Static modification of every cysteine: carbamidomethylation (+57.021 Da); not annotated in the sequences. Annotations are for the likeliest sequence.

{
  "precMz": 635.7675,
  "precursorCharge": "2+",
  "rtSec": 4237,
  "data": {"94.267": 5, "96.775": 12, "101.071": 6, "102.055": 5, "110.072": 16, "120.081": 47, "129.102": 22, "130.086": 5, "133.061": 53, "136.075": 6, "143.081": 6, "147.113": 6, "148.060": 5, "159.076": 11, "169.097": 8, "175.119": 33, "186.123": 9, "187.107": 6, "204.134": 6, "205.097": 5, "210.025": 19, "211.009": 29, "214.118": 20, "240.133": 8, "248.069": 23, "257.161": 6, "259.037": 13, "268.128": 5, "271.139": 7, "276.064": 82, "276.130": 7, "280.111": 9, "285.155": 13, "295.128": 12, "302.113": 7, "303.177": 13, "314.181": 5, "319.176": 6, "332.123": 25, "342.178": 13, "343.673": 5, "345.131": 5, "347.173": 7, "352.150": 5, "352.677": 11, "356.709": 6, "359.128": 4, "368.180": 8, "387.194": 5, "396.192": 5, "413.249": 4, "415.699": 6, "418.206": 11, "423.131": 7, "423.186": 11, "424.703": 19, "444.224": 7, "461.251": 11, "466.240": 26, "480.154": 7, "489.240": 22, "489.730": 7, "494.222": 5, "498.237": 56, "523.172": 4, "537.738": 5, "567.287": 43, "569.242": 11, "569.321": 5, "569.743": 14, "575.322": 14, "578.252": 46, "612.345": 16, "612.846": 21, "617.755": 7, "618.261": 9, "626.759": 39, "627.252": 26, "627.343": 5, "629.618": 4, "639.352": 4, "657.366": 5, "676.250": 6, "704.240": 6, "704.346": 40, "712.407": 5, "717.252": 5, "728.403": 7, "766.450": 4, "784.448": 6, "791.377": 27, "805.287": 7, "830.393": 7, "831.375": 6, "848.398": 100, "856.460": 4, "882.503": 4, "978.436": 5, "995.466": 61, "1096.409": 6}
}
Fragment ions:
175.119 y1 +R
303.177 y2 +Q
466.240 y3 +Y
567.287 y4 +T
704.346 y5 +H
352.677 y5^2
791.377 y6 +S
396.192 y6^2
848.398 y7 +G
424.703 y7^2
995.466 y8 +F
498.237 y8^2
578.252 y9^2 +C
276.064 b2 +DC
423.131 b3 +F
480.154 b4 +G
704.240 b6 +SH
805.287 b7 +T
1096.409 b9 +YQ
343.673 y5-H2O^2
830.393 y7-H2O
831.375 y7-NH3
415.699 y7-H2O^2
978.436 y8-NH3
569.242 y9-H2O^2
569.743 y9-NH3^2
248.069 a2
676.250 a6
626.759 prec-H2O^2
627.252 prec-NH3^2
205.097 int(FG)
101.071 imm. Q
110.072 imm. H
120.081 imm. F
136.075 imm. Y
Suggested sequence: DCFGSHTYQR
How sure: confident
Lower-ranked matches: none close
Elemental formula: C53H75N17O18S | Calculated mass: 1269.5197 Da | Share of listed intensity explained: 57% | Backbone bonds with an ion: 9 of 9 | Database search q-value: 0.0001

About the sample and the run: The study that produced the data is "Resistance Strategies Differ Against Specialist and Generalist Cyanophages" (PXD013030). Protease used: trypsin. MS instrument: Q Exactive | fragmentation: HCD.